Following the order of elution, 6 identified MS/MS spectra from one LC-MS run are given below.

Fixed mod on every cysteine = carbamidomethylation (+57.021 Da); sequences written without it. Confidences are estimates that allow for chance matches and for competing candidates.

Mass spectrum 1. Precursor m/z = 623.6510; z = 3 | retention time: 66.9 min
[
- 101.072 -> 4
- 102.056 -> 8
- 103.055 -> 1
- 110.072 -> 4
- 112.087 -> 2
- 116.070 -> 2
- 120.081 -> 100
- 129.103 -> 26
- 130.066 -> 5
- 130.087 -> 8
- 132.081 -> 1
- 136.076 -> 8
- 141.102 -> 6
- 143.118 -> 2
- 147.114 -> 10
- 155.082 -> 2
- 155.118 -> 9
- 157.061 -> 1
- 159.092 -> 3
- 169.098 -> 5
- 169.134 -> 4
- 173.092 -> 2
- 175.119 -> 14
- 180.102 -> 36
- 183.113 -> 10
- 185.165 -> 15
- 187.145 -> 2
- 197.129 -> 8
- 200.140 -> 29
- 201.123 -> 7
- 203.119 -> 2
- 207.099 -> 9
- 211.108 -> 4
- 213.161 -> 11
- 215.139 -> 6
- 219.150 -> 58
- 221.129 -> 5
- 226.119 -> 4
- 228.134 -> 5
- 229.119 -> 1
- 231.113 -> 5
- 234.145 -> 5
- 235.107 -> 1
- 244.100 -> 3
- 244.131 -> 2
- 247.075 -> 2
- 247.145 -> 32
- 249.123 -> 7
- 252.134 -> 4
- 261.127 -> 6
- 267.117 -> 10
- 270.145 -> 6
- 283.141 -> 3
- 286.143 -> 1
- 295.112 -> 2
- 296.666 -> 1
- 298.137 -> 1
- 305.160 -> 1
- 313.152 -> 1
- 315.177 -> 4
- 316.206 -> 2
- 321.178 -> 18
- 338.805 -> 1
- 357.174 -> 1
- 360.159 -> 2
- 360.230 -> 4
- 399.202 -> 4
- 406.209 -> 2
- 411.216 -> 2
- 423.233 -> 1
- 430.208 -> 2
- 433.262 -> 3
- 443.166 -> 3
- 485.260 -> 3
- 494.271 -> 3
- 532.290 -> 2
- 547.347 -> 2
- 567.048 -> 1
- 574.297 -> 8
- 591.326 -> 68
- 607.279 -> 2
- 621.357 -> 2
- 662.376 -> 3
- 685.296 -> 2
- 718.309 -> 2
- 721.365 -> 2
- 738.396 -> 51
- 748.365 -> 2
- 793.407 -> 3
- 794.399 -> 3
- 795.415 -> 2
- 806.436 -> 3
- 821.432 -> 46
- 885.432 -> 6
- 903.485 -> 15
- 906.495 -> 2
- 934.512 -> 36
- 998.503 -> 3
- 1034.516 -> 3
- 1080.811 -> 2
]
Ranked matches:
- NLEFSDKEIMDIISSK: confident, 99%
Elemental formula: C81H133N19O29S
Matched intensity: 26%
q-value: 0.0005
Protein match: GntR family transcriptional regulator (FUT82_10530, A0A0B7GU03)
Order taken from the database: N1-L2, F4-E8
Fragment assignments: 102.056 (imm E), 120.081 (imm F), 129.103 (y1-H2O+), 130.087 (y1-NH3+), 147.114 (y1+), 200.140 (a2+), 211.108 (b2-NH3+), 228.134 (b2+), 234.145 (y2+), 321.178 (y3+), 357.174 (b3+), 360.159 (IMD internal), 547.347 (y5+), 662.376 (y6+), 748.365 (y13-NH3++), 793.407 (y7+), 906.495 (y8+)
Probably co-isolated: FVIM[Oxidation]FPATFR (2+, m/z 622.83): 175.119 (y1+), 247.145 (b2+), 360.230 (b3+), 423.233 (y3+), 494.271 (y4+), 591.326 (y5+), 738.396 (y6+), 885.432 (y7+)

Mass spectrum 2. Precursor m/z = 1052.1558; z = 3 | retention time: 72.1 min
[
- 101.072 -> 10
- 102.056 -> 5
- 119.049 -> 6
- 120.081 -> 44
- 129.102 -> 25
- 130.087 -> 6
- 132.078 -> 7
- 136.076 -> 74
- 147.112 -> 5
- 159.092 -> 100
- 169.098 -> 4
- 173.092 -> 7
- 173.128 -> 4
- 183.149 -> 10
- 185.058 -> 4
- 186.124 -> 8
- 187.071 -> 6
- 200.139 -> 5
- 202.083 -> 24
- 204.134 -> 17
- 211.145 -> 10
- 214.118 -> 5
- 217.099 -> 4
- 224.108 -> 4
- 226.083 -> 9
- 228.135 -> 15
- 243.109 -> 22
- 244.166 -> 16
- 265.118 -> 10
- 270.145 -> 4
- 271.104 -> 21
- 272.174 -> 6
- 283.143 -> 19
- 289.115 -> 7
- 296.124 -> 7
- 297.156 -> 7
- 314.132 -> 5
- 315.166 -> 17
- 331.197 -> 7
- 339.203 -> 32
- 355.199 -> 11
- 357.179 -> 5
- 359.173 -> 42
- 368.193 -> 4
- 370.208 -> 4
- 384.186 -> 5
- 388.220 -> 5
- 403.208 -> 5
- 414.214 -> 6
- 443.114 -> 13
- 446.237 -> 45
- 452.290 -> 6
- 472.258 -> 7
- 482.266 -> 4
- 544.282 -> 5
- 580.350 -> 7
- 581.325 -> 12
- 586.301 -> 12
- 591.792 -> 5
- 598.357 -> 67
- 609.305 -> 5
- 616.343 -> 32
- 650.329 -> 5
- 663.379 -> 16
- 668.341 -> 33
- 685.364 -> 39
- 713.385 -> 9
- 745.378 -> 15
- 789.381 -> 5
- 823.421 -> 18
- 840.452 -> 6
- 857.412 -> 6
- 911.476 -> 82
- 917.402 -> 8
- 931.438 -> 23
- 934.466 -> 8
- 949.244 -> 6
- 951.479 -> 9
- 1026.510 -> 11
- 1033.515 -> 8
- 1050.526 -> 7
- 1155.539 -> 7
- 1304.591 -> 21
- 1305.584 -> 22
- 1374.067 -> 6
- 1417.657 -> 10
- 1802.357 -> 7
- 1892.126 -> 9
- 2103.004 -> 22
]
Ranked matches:
- NSSLEELEGKEYFYEYFDPTDPLGSPK: probable, 90%
Elemental formula: C144H204N30O50
Matched intensity: 37%
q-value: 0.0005
Protein match: Selenium-dependent molybdenum hydroxylase 1 (xdh, A0A0B7GUE1)
Order taken from the database: N1-S2, L4-F17, P19-T20, P22-L23
Fragment assignments: 102.056 (imm E), 120.081 (imm F), 129.102 (y1-H2O+), 130.087 (y1-NH3+), 136.076 (imm Y), 147.112 (y1+), 185.058 (b2-NH3+), 202.083 (b2+), 244.166 (y2+), 271.104 (b3-H2O+), 289.115 (b3+), 296.124 (DPT-H2O internal), 297.156 (EGK-H2O internal), 314.132 (DPT internal), 315.166 (EGK internal), 331.197 (y3+), 355.199 (PLGS internal), 370.208 (y4-H2O+), 384.186 (b4-H2O+), 388.220 (y4+), 580.350 (y6-H2O+), 581.325 (y6-NH3+), 598.357 (y6+), 713.385 (y7+), 911.476 (y9+), 1026.510 (y10+)
Probably co-isolated: TAWLNVPLQLENQQVIGANMGEEGINQGK (3+, m/z 1051.20): 173.092 (b2+), 204.134 (y2+), 359.173 (b3+), 446.237 (y4+), 472.258 (b4+), 586.301 (b5+), 616.343 (y6+), 685.364 (b6+), 1304.591 (y13+)

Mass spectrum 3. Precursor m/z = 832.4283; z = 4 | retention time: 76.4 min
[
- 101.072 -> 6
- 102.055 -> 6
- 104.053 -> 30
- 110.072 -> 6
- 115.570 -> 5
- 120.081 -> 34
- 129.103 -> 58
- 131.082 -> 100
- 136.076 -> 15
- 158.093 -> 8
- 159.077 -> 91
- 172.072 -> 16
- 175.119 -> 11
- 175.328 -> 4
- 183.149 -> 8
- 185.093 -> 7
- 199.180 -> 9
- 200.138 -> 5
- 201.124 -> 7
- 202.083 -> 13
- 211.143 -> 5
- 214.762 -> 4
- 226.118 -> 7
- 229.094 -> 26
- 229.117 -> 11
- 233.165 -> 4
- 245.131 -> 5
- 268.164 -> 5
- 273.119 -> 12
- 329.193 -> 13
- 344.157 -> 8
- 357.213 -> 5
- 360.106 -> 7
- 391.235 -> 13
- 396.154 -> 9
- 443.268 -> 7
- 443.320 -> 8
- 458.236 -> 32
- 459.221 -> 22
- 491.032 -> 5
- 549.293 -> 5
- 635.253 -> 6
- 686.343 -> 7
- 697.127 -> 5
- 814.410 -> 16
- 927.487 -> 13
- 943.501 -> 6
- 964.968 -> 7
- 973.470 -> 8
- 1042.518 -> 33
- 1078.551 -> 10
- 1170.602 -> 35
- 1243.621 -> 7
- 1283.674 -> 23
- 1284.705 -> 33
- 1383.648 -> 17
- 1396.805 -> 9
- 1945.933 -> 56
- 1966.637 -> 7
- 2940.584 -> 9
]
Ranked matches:
- SAASNALDINKELDEDMLIIKDIQIDEGPR: probable, 90%
Elemental formula: C141H236N38O52S
Matched intensity: 52%
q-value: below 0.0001
Protein match: Large ribosomal subunit protein uL22 (rplV, A0A0B7H2S4)
Order taken from the database: S1-A2, A3-L18, I25-D26, G28-P29
Fragment assignments: 101.072 (imm Q), 102.055 (imm E), 104.053 (imm M), 131.082 (a2+), 158.093 (y1-NH3+), 159.077 (b2+), 175.119 (y1+), 201.124 (LD-CO internal), 202.083 (SN internal), 229.117 (LD internal), 245.131 (ML internal), 273.119 (ASN internal), 329.193 (y3+), 344.157 (AASN internal), 357.213 (IKD internal), 360.106 (DED internal), 458.236 (y4+), 686.343 (y6+), 814.410 (y7+), 927.487 (y8+), 1042.518 (y9+), 1170.602 (y10+), 1283.674 (y11+), 1396.805 (y12+)

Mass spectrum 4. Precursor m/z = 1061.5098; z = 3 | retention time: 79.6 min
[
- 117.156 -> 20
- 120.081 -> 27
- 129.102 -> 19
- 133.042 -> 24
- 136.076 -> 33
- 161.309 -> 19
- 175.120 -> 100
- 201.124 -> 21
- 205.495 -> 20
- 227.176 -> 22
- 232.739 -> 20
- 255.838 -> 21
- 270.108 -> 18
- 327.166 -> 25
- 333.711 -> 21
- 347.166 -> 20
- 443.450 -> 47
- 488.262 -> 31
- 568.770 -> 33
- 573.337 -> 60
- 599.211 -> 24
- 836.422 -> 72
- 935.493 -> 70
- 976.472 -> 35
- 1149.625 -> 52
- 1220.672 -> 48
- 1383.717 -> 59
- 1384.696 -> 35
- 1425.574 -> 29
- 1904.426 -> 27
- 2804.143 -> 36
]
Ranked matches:
- QPLLEFHGACAGCGETAYATLVTQLFGDR: probable, 90%
Elemental formula: C139H212N38O44S2
Matched intensity: 60%
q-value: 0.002
Protein match: Pyruvate:ferredoxin (Flavodoxin) oxidoreductase (nifJ, A0AAE6IUL6)
Order taken from the database: Q1-A17, T20-L21, T23-F26, G27-D28
Fragment assignments: 120.081 (imm F), 133.042 (imm C(cam)), 136.076 (imm Y), 175.120 (y1+), 201.124 (VT internal), 227.176 (LL internal), 347.166 (y3+), 488.262 (b9-H2O++), 568.770 (b10-NH3++), 836.422 (y7+), 935.493 (y8+), 976.472 (b9-NH3+), 1149.625 (y10+), 1220.672 (y11+), 1383.717 (y12+)

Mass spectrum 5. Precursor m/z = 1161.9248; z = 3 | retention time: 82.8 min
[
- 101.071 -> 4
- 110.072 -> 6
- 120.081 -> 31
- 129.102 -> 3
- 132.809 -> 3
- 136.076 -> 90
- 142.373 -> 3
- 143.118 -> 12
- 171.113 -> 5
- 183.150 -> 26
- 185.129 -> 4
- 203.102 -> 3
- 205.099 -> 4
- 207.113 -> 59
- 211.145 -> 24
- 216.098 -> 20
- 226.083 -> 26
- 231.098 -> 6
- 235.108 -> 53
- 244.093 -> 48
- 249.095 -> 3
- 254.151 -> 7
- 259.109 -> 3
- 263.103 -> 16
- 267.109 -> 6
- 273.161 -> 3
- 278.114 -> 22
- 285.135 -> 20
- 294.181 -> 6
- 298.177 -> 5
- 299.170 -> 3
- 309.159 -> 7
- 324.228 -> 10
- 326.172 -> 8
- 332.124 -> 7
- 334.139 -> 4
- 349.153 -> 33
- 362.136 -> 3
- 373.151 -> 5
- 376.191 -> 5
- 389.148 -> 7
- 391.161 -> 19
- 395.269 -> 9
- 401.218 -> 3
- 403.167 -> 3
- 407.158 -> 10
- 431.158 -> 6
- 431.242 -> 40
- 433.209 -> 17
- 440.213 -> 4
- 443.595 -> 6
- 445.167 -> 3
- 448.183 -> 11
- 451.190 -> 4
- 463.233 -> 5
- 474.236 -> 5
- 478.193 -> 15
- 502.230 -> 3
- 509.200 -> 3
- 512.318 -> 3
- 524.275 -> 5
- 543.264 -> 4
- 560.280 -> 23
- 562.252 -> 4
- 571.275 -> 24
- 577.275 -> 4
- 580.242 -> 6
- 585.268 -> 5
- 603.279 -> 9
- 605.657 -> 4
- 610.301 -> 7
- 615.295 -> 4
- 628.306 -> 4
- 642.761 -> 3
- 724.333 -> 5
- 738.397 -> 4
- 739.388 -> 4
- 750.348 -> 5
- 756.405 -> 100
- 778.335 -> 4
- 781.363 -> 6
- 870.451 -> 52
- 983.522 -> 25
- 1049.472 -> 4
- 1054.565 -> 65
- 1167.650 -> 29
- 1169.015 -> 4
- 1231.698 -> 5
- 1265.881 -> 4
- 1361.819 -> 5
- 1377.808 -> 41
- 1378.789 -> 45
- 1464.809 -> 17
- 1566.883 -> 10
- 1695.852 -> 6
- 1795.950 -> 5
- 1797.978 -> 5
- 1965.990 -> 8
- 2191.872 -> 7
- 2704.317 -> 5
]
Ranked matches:
- AYNEFGIDFIQGYGLTETSPIIALNPVEHFK: probable, 90%
Elemental formula: C163H239N37O48
Matched intensity: 79%
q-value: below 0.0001
Order taken from the database: A1-Y2, F5-L15, T16-T18, P20-I21, P26-V27, F30-K31
Fragment assignments: 101.071 (imm Q), 110.072 (imm H), 120.081 (imm F), 129.102 (y1-H2O+), 136.076 (imm Y), 143.118 (GI-CO internal), 171.113 (GI internal), 183.150 (PI-CO internal), 185.129 (IA internal), 203.102 (TE-CO internal), 205.099 (FG internal), 207.113 (a2+), 211.145 (PI internal), 216.098 (NE-CO internal), 226.083 (NE-H2O internal), 231.098 (TE internal), 235.108 (b2+), 244.093 (NE internal), 263.103 (DF internal), 267.109 (EH internal), 278.114 (YN internal), 285.135 (HF internal), 294.181 (y2+), 298.177 (SPI internal), 299.170 (IQG internal), 324.228 (PII internal), 326.172 (PVE internal), 332.124 (b3-NH3+), 334.139 (EFG internal), 349.153 (b3+), 373.151 (NEF-H2O internal), 389.148 (YNE-H2O internal), 391.161 (NEF internal), 407.158 (YNE internal), 431.242 (y3+), 433.209 (FGID internal), 440.213 (NPVE internal), 448.183 (NEFG internal), 463.233 (PVEH internal), 478.193 (b4+), 543.264 (y4-NH3+), 560.280 (y4+), 610.301 (PVEHF internal), 738.397 (y6-H2O+), 739.388 (y6-NH3+), 756.405 (y6+), 778.335 (b7-NH3+), 870.451 (y7+), 983.522 (y8+), 1054.565 (y9+), 1167.650 (y10+), 1377.808 (y12+), 1464.809 (y13+), 1795.950 (y16+)

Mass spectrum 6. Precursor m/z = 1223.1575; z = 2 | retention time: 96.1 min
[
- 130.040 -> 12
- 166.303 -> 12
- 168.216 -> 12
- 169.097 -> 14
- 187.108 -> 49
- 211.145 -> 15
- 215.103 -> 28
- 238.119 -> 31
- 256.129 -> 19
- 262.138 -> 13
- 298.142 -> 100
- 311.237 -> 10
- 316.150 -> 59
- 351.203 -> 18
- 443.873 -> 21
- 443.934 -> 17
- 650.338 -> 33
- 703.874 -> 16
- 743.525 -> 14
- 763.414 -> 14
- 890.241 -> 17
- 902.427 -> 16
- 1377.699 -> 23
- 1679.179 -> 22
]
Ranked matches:
- DVTLPASIASISEGIIDLSSITDK: probable, 90%
Elemental formula: C106H181N25O40
Matched intensity: 68%
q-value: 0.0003
Protein match: Uncharacterized protein (TPHV1_370014, A0A0B7GUZ9)
Order taken from the database: D1-V2, L4-I11, S12-D17, S19-T22, D23-K24
Fragment assignments: 169.097 (PA internal), 187.108 (a2+), 211.145 (LP internal), 215.103 (b2+), 238.119 (PAS-H2O internal), 256.129 (PAS internal), 262.138 (y2+), 298.142 (b3-H2O+), 316.150 (b3+), 650.338 (y6+), 763.414 (y7+), 1377.699 (y13+)

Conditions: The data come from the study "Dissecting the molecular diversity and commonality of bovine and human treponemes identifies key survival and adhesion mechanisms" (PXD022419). Recorded for this sample: material: cell pellet. For digestion, trypsin was used. MS used: Q Exactive.